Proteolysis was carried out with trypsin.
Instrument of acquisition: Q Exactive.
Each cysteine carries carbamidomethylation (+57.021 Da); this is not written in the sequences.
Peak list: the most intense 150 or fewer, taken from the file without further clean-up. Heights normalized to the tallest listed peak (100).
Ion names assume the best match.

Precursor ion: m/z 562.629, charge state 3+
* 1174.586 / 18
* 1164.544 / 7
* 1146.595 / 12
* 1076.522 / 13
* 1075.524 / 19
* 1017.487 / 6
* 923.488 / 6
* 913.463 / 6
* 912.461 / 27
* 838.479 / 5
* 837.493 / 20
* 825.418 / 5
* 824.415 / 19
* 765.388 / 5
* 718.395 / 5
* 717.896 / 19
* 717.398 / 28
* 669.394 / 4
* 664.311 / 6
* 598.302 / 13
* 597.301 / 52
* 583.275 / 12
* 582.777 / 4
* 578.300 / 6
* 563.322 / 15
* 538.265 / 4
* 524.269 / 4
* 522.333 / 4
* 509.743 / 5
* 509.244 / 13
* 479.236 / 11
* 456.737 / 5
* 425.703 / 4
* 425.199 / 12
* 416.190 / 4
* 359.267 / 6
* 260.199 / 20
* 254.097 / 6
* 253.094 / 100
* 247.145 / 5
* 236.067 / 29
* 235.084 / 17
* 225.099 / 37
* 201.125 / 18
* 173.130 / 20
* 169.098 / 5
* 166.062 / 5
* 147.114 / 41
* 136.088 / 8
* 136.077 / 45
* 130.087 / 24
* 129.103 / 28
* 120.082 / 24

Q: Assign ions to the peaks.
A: 147.11 y1 +K, 260.20 y2 +L, 359.27 y3 +V, 522.33 y4 +Y, 669.39 y5 +F, 837.49 y7 +PA, 717.40 y12^2+, 253.09 b2 +DH, 425.20 b7^2+, 1017.49 b9 +PA, 509.24 b9^2+, 1164.54 b10 +F, 582.78 b10^2+, 664.31 b11^2+ +Y, 129.10 y1-H2O, 130.09 y1-NH3, 235.08 b2-H2O, 416.19 b7-H2O^2+, 225.10 a2, 169.10 int. PA, 578.30 int. PAFYV, 597.30 int. PLRDD, 120.08 imm(F), 136.08 imm(Y), 254.10 b2 isotope, 425.70 b7^2+ isotope, 509.74 b9^2+ isotope, 598.30 int. PLRDD isotope, 717.90 y12^2+ isotope, 718.40 y12^2+ 2nd isotope

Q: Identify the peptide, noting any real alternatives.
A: DHPLRDDPAFYVLK
Match probability: 0.99
Not ruled out: -

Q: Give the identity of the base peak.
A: At m/z 253.094 the ion is b2, which denotes the first 2 residues (DH), charge 1+.